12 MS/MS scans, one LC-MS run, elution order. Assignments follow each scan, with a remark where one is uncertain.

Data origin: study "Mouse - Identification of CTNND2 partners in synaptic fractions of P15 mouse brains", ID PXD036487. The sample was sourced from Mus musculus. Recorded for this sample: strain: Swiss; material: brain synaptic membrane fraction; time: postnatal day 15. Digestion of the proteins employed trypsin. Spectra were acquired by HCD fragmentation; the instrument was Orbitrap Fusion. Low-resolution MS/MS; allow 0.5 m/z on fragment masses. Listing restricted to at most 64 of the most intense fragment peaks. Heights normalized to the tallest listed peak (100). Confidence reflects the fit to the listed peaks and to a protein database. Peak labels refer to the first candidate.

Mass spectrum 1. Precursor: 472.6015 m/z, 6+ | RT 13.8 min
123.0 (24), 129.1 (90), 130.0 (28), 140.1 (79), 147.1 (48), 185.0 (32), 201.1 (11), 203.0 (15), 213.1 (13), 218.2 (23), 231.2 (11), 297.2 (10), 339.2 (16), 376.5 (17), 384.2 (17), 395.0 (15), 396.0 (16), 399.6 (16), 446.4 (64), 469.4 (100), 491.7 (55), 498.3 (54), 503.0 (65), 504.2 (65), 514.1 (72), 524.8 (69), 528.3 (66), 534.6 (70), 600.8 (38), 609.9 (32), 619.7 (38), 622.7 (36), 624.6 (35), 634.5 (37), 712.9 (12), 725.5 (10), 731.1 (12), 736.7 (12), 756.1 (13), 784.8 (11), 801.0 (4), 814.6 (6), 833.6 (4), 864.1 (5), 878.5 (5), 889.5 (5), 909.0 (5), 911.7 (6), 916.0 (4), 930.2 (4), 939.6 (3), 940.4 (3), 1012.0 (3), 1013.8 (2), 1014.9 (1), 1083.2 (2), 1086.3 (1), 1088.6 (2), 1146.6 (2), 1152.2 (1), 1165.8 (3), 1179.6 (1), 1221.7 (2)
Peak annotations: no assignments
Putative IDs: no peptide assigned

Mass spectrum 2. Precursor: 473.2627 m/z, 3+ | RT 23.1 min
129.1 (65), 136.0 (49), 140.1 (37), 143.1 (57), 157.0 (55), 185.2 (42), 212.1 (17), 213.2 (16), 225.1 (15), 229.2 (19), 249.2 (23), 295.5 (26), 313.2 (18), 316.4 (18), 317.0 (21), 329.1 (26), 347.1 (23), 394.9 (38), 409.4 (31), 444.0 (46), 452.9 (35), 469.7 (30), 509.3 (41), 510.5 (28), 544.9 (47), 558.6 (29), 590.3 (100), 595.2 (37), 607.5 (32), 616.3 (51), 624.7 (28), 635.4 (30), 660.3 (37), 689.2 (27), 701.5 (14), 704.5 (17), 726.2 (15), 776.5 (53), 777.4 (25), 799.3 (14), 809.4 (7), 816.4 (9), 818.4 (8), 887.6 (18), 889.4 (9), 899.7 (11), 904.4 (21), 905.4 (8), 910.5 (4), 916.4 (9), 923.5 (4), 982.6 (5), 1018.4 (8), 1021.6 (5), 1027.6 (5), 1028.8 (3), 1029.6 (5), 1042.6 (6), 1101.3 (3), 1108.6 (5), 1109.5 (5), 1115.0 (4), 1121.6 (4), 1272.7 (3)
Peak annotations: 590.3 = y5, 689.2 = y6 +V, 776.5 = y7 +S, 904.4 = y8 +Q, 452.9 = y8++, 509.3 = y9++ +L, 544.9 = y10++ +A, 595.2 = y11++ +T, 229.2 = b2 +NN, 129.1 = y1-H2O, 212.1 = b2-NH3, 777.4 = y7 iso1, 905.4 = y8 iso1
Putative IDs:
1. NNTALQSVSLRSK 99%
Modifications: none; Monoisotopic mass: 1416.7685 Da; Stretches of unproven order: S9-K13

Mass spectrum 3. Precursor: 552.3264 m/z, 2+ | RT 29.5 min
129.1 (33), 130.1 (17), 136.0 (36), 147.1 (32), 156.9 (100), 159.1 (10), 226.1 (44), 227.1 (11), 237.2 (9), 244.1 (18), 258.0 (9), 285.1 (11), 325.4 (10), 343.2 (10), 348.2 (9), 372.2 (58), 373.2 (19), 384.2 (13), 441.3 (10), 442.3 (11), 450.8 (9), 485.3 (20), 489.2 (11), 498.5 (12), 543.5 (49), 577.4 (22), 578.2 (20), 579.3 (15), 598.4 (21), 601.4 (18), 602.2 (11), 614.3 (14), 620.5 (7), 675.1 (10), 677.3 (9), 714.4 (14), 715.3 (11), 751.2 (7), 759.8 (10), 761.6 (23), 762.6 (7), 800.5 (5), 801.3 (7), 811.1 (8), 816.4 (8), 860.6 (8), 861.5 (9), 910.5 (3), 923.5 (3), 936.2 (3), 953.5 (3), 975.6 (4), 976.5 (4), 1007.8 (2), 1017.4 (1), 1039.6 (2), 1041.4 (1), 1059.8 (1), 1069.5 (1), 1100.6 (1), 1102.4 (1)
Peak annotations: 147.1 = y1 +K, 372.2 = y3 +PK, 485.3 = y4 +L, 598.4 = y5 +L, 761.6 = y6 +Y, 860.6 = y7 +V, 975.6 = y8 +D, 244.1 = b2 +QD, 343.2 = b3 +V, 129.1 = y1-H2O, 226.1 = b2-H2O, 489.2 = b4-NH3, 714.4 = b6-H2O, 543.5 = parent-H2O++, 136.0 = imm. Y, 373.2 = y3 iso1, 762.6 = y6 iso1
Putative IDs:
1. QDVYLLPKK 99%
Modifications: none; Monoisotopic mass: 1102.6386 Da; Stretches of unproven order: P7-K8

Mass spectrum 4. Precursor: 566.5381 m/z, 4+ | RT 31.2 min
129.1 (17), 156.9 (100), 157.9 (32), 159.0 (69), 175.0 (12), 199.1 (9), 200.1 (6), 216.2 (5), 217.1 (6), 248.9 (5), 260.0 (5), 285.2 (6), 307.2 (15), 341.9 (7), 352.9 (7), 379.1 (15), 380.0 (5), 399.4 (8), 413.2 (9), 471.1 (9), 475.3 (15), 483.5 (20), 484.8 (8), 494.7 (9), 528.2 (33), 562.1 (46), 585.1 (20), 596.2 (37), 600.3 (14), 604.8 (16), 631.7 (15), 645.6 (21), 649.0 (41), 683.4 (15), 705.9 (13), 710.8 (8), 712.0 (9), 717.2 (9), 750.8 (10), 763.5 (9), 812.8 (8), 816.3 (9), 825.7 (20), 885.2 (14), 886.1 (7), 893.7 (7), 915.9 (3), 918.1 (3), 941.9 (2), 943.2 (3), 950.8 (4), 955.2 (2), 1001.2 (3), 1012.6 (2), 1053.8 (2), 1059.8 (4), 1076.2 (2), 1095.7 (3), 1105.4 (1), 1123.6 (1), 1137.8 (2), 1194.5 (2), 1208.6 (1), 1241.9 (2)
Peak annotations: 175.0 = y1 +R, 307.2 = y6++, 379.1 = y8++ +GS, 528.2 = y11++ +AQV, 585.1 = y12++ +L, 649.0 = y14++ +GA, 717.2 = y15++ +H, 645.6 = y19+++, 217.1 = b2 +ES, 1095.7 = b10, 1208.6 = b11 +L, 604.8 = b11++, 885.2 = y18-H2O++, 199.1 = b2-H2O, 825.7 = y17++ or b16++, 562.1 = parent-H2O++++
Putative IDs:
1. ESLFHSEHGALAQVGSPGAGRR 99%
Modifications: none; Monoisotopic mass: 2262.1254 Da; Stretches of unproven order: E1-S2, F4-E7, G9-A10, A12-V14, G15-S16, P17-R21

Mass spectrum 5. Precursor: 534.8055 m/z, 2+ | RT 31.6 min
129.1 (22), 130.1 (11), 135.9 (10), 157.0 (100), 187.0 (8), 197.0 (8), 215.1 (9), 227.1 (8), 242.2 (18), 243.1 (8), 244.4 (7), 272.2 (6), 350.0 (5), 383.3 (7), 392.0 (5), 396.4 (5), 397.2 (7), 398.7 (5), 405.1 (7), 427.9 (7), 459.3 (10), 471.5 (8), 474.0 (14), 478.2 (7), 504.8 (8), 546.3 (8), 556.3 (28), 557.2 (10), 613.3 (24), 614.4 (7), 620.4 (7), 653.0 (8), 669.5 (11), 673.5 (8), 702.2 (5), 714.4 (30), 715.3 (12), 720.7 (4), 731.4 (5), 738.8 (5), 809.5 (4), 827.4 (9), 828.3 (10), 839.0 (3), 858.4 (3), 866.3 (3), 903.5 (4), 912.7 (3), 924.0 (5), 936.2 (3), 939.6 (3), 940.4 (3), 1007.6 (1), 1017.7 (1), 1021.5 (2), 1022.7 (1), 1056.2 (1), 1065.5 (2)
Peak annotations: 459.3 = y5, 556.3 = y6 +P, 613.3 = y7 +G, 714.4 = y8 +T, 827.4 = y9 +L, 129.1 = b2 +GA, 242.2 = b3 +I, 809.5 = y9-H2O, 557.2 = y6 iso1, 614.4 = y7 iso1, 715.3 = y8 iso1
Putative IDs:
1. GAILTGPPGTGK 95%
Modifications: none; Monoisotopic mass: 1067.5975 Da; Stretches of unproven order: G1-A2, P8-K12

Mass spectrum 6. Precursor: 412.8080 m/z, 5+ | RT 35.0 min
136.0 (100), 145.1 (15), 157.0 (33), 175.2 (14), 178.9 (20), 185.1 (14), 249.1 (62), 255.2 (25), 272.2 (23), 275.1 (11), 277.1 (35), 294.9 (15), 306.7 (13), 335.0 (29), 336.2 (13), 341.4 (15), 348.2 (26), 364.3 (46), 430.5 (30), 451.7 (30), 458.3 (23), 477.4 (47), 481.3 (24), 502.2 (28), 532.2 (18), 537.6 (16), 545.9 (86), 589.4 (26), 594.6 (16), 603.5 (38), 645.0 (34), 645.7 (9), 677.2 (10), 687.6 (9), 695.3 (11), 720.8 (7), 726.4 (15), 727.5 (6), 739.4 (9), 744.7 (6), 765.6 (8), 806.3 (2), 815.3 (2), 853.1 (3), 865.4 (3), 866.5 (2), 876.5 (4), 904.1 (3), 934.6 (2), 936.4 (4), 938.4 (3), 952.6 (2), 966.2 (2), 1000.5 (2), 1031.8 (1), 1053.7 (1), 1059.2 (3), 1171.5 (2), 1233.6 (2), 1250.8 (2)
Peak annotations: 175.2 = y1 +R, 272.2 = y2 +P, 589.4 = y5 +GFL, 726.4 = y6 +H, 477.4 = y8++ +AR, 545.9 = y9++ +H, 364.3 = y9+++, 603.5 = y10++ +D, 677.2 = y11++ +M[Oxidation], 451.7 = y11+++, 277.1 = b2 +YL, 348.2 = b3 +A, 157.0 = y1-H2O, 255.2 = y2-NH3, 936.4 = y8-NH3, 502.2 = b5-H2O, 249.1 = a2, 532.2 = y4 or y14-H2O+++, 136.0 = imm. Y
Putative IDs:
1. YLATASTM[Oxidation]DHARHGFLPR 99%
Modifications: oxidation on M8; Monoisotopic mass: 2059.0058 Da; Stretches of unproven order: Y1-L2, T4-T7, A11-R12, G14-L16

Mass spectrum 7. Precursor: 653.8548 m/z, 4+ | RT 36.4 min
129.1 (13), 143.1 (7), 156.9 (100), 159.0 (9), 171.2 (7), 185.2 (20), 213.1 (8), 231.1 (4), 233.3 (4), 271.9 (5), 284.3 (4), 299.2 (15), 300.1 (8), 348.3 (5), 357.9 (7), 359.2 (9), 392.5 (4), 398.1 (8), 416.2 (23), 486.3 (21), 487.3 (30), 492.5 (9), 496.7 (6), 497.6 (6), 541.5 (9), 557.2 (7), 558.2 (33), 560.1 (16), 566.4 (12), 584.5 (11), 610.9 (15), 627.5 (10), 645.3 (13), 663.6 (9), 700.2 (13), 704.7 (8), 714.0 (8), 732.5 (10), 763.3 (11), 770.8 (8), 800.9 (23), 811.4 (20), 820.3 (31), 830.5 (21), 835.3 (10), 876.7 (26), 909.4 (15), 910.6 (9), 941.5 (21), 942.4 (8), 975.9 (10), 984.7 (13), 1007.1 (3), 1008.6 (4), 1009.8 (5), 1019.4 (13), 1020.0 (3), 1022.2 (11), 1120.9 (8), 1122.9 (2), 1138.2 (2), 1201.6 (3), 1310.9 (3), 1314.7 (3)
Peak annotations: 359.2 = y3 +SPR, 416.2 = y4 +G, 487.3 = y5 +A, 558.2 = y6 +A, 645.3 = y7 +S, 732.5 = y8 +S, 800.9 = y23+++, 213.1 = b2 +VI, 763.3 = b14++, 820.3 = b15++ +L, 876.7 = b16++ +L, 941.5 = b17++ +E, 984.7 = b18++ +S, 156.9 = y1-H2O, 185.2 = a2, 811.4 = b15-NH3++ or b15-H2O++
Putative IDs:
1. VITEKPSVQTQRASLLESSAAGSPR 90%
Modifications: none; Monoisotopic mass: 2611.3929 Da; Stretches of unproven order: V1-I2, T3-S14, S23-R25

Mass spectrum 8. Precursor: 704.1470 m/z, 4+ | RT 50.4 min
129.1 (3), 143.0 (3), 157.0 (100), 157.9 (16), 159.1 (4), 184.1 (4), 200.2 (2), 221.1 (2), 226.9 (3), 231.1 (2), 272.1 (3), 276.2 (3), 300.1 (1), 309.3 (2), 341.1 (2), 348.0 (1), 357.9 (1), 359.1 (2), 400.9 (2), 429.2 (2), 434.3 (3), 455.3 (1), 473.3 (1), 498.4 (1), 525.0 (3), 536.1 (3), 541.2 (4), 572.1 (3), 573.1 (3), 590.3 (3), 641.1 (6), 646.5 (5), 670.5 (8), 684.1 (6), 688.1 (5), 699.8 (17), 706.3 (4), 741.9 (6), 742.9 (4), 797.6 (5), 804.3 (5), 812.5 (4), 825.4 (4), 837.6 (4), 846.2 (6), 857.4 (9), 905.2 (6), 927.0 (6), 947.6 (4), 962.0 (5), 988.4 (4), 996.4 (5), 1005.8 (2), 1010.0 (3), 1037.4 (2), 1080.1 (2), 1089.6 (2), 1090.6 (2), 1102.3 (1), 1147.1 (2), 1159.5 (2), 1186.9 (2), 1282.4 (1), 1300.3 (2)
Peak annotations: no assignments
Putative IDs: unassigned

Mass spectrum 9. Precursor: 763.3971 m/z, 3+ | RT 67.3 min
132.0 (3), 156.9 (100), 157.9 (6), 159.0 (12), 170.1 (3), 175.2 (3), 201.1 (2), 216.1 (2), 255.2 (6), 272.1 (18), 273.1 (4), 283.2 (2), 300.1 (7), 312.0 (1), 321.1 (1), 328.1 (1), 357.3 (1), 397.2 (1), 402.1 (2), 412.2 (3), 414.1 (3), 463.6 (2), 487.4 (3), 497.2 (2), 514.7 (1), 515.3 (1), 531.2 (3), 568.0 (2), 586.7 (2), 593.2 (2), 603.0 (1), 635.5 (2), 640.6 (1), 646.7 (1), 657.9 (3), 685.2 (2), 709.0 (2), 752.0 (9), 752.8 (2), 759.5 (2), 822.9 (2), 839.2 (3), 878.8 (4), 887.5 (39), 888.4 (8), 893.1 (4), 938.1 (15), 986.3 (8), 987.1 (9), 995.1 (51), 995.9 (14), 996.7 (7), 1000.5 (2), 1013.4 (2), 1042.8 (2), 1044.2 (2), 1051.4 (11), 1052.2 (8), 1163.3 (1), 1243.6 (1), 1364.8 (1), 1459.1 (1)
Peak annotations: 175.2 = y1 +R, 531.2 = y4 +EVQ, 839.2 = y14++, 887.5 = y15++ +P, 938.1 = y16++ +T, 995.1 = y17++ +N, 1051.4 = y18++ +L, 300.1 = b2 +WL, 414.1 = b3 +N, 156.9 = y1-H2O, 272.1 = a2, 986.3 = y17-H2O++ or y17-NH3++, 159.0 = imm. W
Putative IDs:
1. WLNTPNTYLRVNVADEVQR 99%
Modifications: none; Monoisotopic mass: 2287.1709 Da; Stretches of unproven order: N6-D15, E16-Q18

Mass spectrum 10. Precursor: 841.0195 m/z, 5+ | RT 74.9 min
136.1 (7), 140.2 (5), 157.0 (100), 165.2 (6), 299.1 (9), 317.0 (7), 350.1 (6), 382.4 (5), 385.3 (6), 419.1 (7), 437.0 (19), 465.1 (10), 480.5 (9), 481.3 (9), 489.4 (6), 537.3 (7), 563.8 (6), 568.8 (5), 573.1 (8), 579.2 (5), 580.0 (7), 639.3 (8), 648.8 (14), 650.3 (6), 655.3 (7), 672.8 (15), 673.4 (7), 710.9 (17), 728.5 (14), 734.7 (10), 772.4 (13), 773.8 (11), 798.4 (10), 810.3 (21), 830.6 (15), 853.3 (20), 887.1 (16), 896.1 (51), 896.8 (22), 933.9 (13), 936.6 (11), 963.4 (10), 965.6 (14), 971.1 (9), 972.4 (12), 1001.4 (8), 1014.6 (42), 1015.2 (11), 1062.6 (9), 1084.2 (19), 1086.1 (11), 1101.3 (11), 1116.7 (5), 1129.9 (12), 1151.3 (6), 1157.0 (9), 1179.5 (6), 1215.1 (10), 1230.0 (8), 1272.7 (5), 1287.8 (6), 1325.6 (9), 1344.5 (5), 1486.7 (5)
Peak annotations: no assignments
Putative IDs: unassigned

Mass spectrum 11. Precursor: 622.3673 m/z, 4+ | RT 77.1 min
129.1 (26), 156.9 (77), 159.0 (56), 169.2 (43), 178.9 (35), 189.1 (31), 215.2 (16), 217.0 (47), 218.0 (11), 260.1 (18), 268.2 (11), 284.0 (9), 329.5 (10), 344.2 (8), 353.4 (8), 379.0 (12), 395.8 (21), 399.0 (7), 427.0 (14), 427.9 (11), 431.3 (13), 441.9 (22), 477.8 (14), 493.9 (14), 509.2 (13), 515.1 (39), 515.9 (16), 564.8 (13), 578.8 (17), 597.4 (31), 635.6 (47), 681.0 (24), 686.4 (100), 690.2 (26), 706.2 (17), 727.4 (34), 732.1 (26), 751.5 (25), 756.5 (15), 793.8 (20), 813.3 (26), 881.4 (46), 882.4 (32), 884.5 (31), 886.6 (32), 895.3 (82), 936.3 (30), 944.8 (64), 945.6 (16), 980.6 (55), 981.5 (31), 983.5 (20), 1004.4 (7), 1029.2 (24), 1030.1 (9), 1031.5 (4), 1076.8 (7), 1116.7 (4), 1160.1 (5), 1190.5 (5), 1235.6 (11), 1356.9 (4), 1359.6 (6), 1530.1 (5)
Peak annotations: no assignments
Putative IDs: no peptide assigned

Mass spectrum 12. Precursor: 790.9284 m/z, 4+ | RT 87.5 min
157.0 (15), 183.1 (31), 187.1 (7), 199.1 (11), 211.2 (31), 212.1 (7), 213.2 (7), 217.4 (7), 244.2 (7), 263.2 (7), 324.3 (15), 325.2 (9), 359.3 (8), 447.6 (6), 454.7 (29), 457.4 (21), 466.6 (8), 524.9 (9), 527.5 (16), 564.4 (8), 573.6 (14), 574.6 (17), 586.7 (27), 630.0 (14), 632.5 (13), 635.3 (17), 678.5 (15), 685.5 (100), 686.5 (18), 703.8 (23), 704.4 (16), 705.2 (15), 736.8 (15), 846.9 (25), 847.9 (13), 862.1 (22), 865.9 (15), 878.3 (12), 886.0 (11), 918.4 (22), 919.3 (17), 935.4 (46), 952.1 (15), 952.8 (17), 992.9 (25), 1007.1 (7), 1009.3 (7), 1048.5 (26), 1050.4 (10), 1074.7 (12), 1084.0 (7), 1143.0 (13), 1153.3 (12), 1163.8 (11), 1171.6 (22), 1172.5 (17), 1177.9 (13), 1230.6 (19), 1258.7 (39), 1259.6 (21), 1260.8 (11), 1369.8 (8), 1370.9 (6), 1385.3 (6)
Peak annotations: 1074.7 = y9, 1171.6 = y10 +P, 586.7 = y10++, 1369.8 = y12 +PT, 685.5 = y12++, 846.9 = y15++ +LPL, 952.1 = y17++ +PI, 635.3 = y17+++, 1048.5 = b9, 524.9 = b9++, 573.6 = b10++ +P, 1258.7 = b11 +I, 630.0 = b11++, 678.5 = b12++ +P, 187.1 = a2, 1230.6 = y22++ or a11, 1172.5 = y10 iso1, 1259.6 = b11 iso1, 1370.9 = y12 iso1
Putative IDs:
1. LTQDSRMESPIPILPLPTPDAETEKLIR 90%
Modifications: none; Monoisotopic mass: 3159.6850 Da; Stretches of unproven order: L1-S9, L14-L16, P17-T18, D20-R28